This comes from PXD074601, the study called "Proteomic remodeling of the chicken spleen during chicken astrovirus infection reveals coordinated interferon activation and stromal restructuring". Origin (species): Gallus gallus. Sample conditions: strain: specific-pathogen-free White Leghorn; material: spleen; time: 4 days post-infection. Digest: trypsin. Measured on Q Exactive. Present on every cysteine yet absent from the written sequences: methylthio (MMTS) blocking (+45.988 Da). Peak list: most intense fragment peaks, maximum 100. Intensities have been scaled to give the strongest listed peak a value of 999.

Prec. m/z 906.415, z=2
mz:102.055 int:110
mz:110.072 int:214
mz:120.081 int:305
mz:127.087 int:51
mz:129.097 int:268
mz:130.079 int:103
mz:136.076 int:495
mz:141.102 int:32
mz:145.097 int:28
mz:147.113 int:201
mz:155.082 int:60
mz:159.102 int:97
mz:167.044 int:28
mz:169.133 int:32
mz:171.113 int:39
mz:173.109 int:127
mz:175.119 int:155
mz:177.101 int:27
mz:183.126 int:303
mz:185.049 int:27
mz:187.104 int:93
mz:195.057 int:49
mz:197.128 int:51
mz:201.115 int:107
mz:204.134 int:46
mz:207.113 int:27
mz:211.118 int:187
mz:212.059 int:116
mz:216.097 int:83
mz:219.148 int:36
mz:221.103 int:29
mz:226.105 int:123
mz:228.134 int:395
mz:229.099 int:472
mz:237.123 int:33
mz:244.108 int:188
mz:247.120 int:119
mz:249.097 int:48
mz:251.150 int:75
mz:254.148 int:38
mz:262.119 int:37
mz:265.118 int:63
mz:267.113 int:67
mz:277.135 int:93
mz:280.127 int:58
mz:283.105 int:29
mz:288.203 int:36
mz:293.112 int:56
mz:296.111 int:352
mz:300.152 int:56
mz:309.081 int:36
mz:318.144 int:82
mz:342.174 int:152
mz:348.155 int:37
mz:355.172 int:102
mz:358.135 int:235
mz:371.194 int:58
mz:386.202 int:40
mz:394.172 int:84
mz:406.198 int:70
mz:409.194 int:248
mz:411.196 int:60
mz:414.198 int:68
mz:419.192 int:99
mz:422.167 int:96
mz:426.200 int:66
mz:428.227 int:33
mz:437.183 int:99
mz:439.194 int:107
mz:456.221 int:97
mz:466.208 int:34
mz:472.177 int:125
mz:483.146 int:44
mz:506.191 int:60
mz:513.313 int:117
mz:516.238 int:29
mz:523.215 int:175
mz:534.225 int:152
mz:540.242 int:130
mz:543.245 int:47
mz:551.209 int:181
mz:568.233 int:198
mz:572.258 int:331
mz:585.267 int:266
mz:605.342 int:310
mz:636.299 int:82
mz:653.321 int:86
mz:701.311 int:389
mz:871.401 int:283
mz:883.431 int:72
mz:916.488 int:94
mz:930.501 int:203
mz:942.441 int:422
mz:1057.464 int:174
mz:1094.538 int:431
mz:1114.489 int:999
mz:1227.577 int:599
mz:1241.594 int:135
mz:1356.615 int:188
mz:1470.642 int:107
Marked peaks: 147.113 y1, 296.111 y2, 409.194 y3, 572.258 y4, 871.401 y7, 942.441 y8, 1057.464 y9, 1114.489 y10, 1227.577 y11, 1356.615 y12, 1470.642 y13, 228.134 b2, 342.174 b3, 456.221 b4, 585.267 b5, 439.194 b4-NH3, 568.233 b5-NH3, 428.227 a4, 171.113 internal-LG, 265.118 internal-EY-CO, 293.112 internal-EY, 358.135 internal-NNE, 371.194 internal-AGIE, 406.198 internal-IEY, 414.198 internal-NELG, 472.177 internal-NNNE, 102.055 Imm-E, 136.076 Imm-Y
Candidates, best first:
1. LNNNELGDAGIEYLCK	firm, 99%
Mods: only the fixed ones
Molecular formula: C76H122N20O27S2
Calculated mass: 1810.8230 Da
Share of listed intensity explained: 46%
Order taken from the database: L1-N2, G10-E12